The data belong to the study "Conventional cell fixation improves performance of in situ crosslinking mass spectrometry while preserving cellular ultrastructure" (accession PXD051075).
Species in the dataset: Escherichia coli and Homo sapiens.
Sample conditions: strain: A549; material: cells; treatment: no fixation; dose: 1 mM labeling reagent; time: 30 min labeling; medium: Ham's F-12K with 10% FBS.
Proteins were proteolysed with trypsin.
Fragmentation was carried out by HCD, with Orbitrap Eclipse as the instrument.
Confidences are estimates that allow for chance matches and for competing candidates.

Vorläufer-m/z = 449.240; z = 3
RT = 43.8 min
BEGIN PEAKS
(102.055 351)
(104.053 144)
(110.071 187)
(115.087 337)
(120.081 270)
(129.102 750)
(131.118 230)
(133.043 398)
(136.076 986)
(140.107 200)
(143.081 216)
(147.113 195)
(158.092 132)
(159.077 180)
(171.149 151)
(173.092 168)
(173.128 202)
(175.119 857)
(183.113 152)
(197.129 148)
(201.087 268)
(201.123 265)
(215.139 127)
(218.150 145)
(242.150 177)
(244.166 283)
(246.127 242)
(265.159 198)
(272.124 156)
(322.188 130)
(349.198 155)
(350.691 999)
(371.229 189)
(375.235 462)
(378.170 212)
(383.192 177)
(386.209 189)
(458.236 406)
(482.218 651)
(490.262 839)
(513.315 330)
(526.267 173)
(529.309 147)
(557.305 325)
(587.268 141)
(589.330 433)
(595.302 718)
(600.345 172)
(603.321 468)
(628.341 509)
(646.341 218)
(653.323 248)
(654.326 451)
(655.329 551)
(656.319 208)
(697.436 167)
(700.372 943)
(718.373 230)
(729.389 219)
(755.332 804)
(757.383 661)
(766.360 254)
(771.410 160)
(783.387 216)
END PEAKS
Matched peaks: y1 (175.119), y4 (490.262), b7 (757.383), b6 (628.341), y3 (375.235), y5 (589.330), b4 (458.236), imm(E) (102.055), b5 (557.305), y6 (718.373), a7 (729.389), a6 (600.345), a5 (529.309), y1-NH3 (158.092)
Suggested sequence: SVRDVAEVDTVR
Est. probability: 99%
Modified residues: none
Chemical formula: C55H96N18O21
Monoisotopic mass: 1344.6997 Da
Intensity explained: 27%
Bond coverage: 7 of 11
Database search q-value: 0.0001
Protein: Plectin (PLEC, Q15149)
Position in protein: 3143-3154
Residues whose order the peaks leave open: S1-D4, T10-V11
Probable co-eluting peptide: LKEIYENMAPGENKR/4 at m/z 448.73, with b3 (371.229), y5 (603.321), y6 (700.372), y7 (771.410)